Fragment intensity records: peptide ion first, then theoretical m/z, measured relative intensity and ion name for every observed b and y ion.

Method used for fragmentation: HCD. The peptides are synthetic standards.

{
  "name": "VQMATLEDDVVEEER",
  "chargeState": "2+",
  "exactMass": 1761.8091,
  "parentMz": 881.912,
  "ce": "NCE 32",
  "peak_list": [[175.1190, 130, "y1"], [228.1343, 999, "b2"], [304.1616, 130, "y2"], [359.1747, 240, "b3"], [430.2119, 60, "b4"], [433.2041, 110, "y3"], [531.2595, 30, "b5"], [562.2467, 130, "y4"], [661.3151, 150, "y5"], [760.3835, 230, "y6"], [875.4105, 240, "y7"], [990.4374, 320, "y8"], [1119.4800, 559, "y9"], [1232.5641, 400, "y10"], [1333.6118, 490, "y11"], [1404.6489, 360, "y12"], [1535.6893, 460, "y13"]]
}

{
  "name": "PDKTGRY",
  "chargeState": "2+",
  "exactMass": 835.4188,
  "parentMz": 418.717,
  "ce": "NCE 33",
  "peak_list": [[182.0812, 80, "y1"], [213.0870, 200, "b2"], [312.6768, 80, "y5²⁺"], [328.1797, 60, "b6²⁺"], [338.1823, 10, "y2"], [341.1819, 20, "b3"], [370.1903, 90, "y6²⁺"], [395.2037, 190, "y3"], [442.2296, 20, "b4"], [496.2514, 719, "y4"], [624.3464, 829, "y5"], [739.3734, 999, "y6"]]
}

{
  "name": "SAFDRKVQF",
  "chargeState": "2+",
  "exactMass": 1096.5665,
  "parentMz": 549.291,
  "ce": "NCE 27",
  "peak_list": [[159.0764, 594, "b2"], [166.0863, 145, "y1"], [294.1448, 536, "y2"], [306.1448, 101, "b3"], [339.2083, 159, "y5²⁺"], [393.2133, 87, "y3"], [396.7218, 87, "y6²⁺"], [402.7218, 159, "b7²⁺"], [421.1718, 145, "b4"], [466.7511, 999, "b8²⁺"], [470.2560, 912, "y7²⁺"], [505.7745, 319, "y8²⁺"], [521.3082, 43, "y4"], [577.2729, 116, "b5"], [677.4093, 275, "y5"], [705.3679, 376, "b6"], [792.4363, 217, "y6"], [804.4363, 825, "b7"], [932.4948, 72, "b8"], [939.5047, 376, "y7"]]
}

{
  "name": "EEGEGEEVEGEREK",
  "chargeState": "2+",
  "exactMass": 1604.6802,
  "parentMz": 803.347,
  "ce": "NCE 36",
  "peak_list": [[147.1128, 50, "y1"], [259.0925, 280, "b2"], [276.1554, 30, "y2"], [316.1139, 390, "b3"], [423.7194, 30, "y7²⁺"], [432.2565, 270, "y3"], [445.1565, 70, "b4"], [488.2407, 40, "y8²⁺"], [502.1780, 60, "b5"], [552.7620, 20, "y9²⁺"], [561.2991, 90, "y4"], [581.2728, 150, "y10²⁺"], [618.3206, 959, "y5"], [631.2206, 40, "b6"], [645.7941, 30, "y11²⁺"], [674.3047, 180, "y12²⁺"], [738.8260, 50, "y13²⁺"], [747.3632, 999, "y6"], [760.2632, 10, "b7"], [846.4316, 759, "y7"], [975.4742, 779, "y8"], [1104.5167, 220, "y9"], [1161.5382, 809, "y10"], [1290.5808, 90, "y11"], [1347.6023, 300, "y12"]]
}

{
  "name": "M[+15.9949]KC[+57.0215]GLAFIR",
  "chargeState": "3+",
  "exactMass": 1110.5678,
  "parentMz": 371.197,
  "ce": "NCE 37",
  "peak_list": [[175.1190, 999, "y1"], [218.1394, 20, "y3²⁺"], [276.1376, 80, "b2"], [288.2030, 569, "y2"], [435.2714, 749, "y3"], [436.1683, 40, "b3"], [493.1898, 90, "b4"], [506.3085, 759, "y4"], [606.2738, 20, "b5"], [619.3926, 20, "y5"], [676.4141, 40, "y6"], [836.4447, 30, "y7"]]
}